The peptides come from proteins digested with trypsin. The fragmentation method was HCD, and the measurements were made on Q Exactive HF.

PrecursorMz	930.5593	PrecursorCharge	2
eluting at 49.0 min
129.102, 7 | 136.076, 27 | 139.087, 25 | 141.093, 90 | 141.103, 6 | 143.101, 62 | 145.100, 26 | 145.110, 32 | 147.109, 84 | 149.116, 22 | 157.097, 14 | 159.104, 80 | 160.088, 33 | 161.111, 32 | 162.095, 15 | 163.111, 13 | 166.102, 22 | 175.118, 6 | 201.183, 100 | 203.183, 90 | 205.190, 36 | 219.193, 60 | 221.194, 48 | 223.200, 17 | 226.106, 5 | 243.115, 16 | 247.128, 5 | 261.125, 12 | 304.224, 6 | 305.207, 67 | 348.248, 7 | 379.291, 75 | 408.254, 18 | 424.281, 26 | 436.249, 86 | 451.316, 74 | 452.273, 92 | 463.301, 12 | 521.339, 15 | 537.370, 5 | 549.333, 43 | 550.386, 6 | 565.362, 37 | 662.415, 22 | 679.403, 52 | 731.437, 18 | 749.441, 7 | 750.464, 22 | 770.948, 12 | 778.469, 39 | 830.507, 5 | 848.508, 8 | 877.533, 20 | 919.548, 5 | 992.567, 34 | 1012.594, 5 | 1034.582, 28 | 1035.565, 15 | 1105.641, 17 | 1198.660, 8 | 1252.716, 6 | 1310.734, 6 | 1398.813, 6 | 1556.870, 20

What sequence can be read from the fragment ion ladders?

Precursor: m/z 930.5593; charge: 2+; neutral mass: 1859.104 Da.

y series, read from the C-terminus, beginning at water plus a proton (19.018):
y1 451.316: +432.298 = K(+304.21)
y2 550.386: +99.070 = V
y 1012.594: +462.208 = a stretch of undetermined residues
Remainder from the last y ion to MH+: 847.52 = a stretch of undetermined residues

Starting from a proton (1.007), the b series reads from the N-terminus:
b1 436.249: +435.242 = M with the terminal +304.21
b2 549.333: +113.084 = L/I
b3 662.415: +113.082 = L/I
b4 749.441: +87.026 = S
b5 848.508: +99.067 = V
b6 919.548: +71.040 = A
b7 1034.582: +115.034 = D
b9 1310.734: +276.152 = a gap that may be L/I + Y (this step gives no order)
Between the last b ion and the whole peptide (MH+ - H2O): 531.37 = a gap that may be K(+304.21) + V (this step gives no order)

That gives (+304.21)-MLLSVAD<276.152>VK(+304.21); these steps do not settle the rest. Each L may be isoleucine.

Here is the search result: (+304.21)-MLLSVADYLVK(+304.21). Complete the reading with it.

276.152 Da is YL, whose residues add up to 276.147.
The whole peptide comes to 1859.105 Da, against 1859.104 measured.

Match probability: 0.99
Annotated peaks: 451.316: y1, 550.386: y2, 1012.594: y6, 436.249: b1, 549.333: b2, 662.415: b3, 749.441: b4, 848.508: b5, 919.548: b6, 1034.582: b7, 1310.734: b9, 731.437: b4-H2O, 830.507: b5-H2O, 408.254: a1, 521.339: a2, 136.076: immonium Y